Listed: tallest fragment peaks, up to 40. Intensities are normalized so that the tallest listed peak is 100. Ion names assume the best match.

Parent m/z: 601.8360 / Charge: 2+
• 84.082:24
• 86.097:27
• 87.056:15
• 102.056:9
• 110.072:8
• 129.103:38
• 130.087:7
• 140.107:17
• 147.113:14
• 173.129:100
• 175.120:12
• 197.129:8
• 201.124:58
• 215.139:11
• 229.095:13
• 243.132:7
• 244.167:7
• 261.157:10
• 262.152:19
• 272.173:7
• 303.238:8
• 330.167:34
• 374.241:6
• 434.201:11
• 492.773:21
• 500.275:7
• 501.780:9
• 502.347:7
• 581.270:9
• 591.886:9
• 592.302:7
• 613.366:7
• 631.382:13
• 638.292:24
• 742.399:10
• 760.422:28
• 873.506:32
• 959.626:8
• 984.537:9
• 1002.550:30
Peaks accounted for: {"173.129": "a2", "201.124": "b2", "129.103": "y1-H2O", "330.167": "b3", "873.506": "y7", "1002.550": "y8", "760.422": "y6", "86.097": "immonium L/I", "84.082": "immonium K-NH3", "492.773": "y8-H2O²⁺", "87.056": "immonium N", "147.113": "y1", "631.382": "y5", "215.139": "LE-CO internal", "261.157": "y2", "501.780": "y8²⁺", "984.537": "y8-H2O", "102.056": "immonium E", "500.275": "IEEK internal", "243.132": "LE internal", "613.366": "y5-H2O", "130.087": "y1-NH3", "374.241": "y3"}
Rank 1: SLEIEEKINK
Match probability: 0.99
Other candidates: none
PTMs: none; Calculated mass: 1201.6554 Da; Precursor error: +1.7 ppm; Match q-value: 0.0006; Precursor neutral mass: 1201.657 Da; Residues whose order the peaks leave open: S1-L2, E6-K7

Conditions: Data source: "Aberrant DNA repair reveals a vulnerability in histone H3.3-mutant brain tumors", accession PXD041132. Sampled organism(s): Homo sapiens. Sample conditions: strain: U2OS; material: cells (histone gel bands from total extract). Digestion was done with trypsin. Peptides were fragmented with HCD and the spectra were recorded on Q Exactive HF.